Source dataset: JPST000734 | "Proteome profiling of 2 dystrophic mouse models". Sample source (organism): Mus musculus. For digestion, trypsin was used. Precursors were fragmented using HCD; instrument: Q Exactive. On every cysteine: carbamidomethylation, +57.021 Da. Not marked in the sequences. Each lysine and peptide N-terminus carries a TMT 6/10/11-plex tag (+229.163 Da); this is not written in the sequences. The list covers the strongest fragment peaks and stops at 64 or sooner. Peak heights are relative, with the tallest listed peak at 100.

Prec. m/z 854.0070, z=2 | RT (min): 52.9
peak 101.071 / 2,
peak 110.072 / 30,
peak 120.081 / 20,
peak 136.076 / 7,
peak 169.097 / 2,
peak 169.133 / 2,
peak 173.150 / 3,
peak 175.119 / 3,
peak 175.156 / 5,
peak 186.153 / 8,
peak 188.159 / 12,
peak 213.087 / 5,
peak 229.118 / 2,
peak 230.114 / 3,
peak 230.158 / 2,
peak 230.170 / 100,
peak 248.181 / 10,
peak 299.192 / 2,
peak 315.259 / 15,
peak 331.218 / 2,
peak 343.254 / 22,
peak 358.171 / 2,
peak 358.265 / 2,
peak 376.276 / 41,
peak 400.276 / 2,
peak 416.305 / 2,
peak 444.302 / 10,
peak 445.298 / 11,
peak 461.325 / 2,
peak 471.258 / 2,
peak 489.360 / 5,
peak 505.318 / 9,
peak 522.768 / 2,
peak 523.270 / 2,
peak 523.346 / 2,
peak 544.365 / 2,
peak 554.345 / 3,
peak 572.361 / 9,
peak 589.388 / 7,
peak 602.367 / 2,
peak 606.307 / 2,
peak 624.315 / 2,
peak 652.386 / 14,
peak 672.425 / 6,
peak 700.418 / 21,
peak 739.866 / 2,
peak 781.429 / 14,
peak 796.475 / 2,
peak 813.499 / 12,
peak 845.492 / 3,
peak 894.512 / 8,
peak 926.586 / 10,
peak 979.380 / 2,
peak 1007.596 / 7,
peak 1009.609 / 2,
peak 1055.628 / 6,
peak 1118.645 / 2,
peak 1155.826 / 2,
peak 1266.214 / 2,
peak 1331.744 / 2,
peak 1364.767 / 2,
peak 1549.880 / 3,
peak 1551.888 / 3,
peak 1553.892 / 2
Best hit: LTQQLIEFEK
Conf.: almost certain, 99%
Monoisotopic mass: 1706.0020 Da; Intensity explained: 70%; From protein: Dynamin-binding protein (Dnmbp, Q6TXD4); Residues whose order the peaks leave open: none
Fragment assignments: 101.07 (Imm-Q), 120.08 (Imm-F), 230.11 (internal TQ), 230.17 (whole tag), 315.26 (a1+), 343.25 (b1+), 358.17 (internal TQQ), 358.27 (y1-H2O+), 376.28 (y1+), 416.31 (a2+), 444.30 (b2+), 471.26 (internal TQQL), 505.32 (y2+), 544.37 (a3+), 554.35 (b3-H2O+), 572.36 (b3+), 652.39 (y3+), 672.43 (a4+), 700.42 (b4+), 781.43 (y4+), 796.48 (b5-NH3+), 813.50 (b5+), 845.49 (precursor-NH3++), 894.51 (y5+), 926.59 (b6+), 1007.60 (y6+), 1055.63 (b7+), 1331.74 (b9+), 1364.77 (y9+)